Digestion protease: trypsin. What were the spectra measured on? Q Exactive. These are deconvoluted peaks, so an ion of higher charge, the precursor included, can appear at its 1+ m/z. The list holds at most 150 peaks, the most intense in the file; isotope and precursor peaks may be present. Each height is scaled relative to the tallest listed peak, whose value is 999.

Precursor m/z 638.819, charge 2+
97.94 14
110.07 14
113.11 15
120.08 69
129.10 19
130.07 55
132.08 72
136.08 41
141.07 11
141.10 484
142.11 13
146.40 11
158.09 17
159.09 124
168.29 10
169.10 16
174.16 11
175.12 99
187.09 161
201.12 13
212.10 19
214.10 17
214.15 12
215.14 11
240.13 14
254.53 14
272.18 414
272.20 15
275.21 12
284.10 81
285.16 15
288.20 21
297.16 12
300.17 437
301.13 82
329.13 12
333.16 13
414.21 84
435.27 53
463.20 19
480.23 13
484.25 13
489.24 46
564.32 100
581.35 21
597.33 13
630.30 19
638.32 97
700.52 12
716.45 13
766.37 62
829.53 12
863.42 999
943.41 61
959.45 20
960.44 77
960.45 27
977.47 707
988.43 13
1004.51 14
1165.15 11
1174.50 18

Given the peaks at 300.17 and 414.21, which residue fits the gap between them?
That is a gap of 114.04, so it matches asparagine (N) (residue mass 114.04).

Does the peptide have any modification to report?
No.

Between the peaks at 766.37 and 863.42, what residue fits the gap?
Taking the difference yields 97.05, in agreement with proline (P), residue mass 97.05.

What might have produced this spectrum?
LWNPSDEFLR [99%]

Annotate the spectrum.
120.08 is imm(F), 158.09 is y1-17, 159.09 is imm(W), 175.12 is y1, 212.10 is int. NP, 272.18 is a2, 288.20 is y2, 300.17 is b2, 301.13 is int. WN, 414.21 is b3, 435.27 is y3, 480.23 is y8-18^2, 489.24 is y8^2, 564.32 is y4, 630.30 is precursor-17^2, 766.37 is y6, 863.42 is y7, 959.45 is y8-18, 960.44 is y8-17, 977.47 is y8

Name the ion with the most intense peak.
m/z 863.42 = y7; the last 7 residues (PSDEFLR), charge 1+.

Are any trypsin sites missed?
The peptide contains none.

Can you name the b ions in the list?
b2 and b3.